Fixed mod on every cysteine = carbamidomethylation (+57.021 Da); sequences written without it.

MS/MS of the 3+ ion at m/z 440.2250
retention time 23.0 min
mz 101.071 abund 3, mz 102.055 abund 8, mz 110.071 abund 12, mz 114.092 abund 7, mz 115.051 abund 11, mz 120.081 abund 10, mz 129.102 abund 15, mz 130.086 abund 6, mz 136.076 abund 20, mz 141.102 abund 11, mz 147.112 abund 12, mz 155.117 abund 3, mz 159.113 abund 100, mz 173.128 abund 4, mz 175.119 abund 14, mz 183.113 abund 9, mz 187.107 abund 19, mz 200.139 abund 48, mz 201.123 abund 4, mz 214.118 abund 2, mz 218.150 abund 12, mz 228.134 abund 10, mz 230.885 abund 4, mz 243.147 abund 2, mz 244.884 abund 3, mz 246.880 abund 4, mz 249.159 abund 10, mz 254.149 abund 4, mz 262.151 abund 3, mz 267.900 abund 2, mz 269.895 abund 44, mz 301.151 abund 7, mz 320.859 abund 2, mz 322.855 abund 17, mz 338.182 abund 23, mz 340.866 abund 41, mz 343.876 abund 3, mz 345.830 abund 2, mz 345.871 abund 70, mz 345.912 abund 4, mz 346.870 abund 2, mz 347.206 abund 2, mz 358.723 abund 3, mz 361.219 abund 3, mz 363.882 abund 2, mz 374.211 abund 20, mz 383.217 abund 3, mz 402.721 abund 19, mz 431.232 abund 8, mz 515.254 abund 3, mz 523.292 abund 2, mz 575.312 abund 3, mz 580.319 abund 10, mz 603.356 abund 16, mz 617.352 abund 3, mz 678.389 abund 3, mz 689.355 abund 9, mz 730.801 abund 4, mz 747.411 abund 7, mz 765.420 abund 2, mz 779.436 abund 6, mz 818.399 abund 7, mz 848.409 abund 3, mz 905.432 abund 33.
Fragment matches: 102.06 is imm. E; 129.10 is y1-H2O; 130.09 is y1-NH3; 147.11 is y1; 159.11 is a2; 187.11 is b2; 200.14 is y2-H2O; 201.12 is y2-NH3; 218.15 is y2; 301.15 is b3; 575.31 is y4; 689.36 is y5; 818.40 is y6; 905.43 is y7
Suggested sequence: SVNISENK[GG]DAK (almost certain, 99%)
Modified residues: a diglycine remnant of ubiquitin on K8
Molecular formula: C53H91N17O22
Theoretical neutral mass: 1317.6525 Da
Precursor mass error: +0.5 ppm
From protein: Trafficking protein particle complex 8 (Trappc8, A0A286YCX6)
Residues: 1137-1147
Precursor neutral mass: 1317.653 Da
Order taken from the database: S1-V2, K8-D9

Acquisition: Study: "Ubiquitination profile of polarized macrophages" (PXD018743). Derived from Mus musculus. Sample details: material: macrophages; treatment: interleukin-4; extract: K-ε-GG ubiquitin remnant peptide enrichment. Cleaved with trypsin. Measured on Q Exactive (HCD).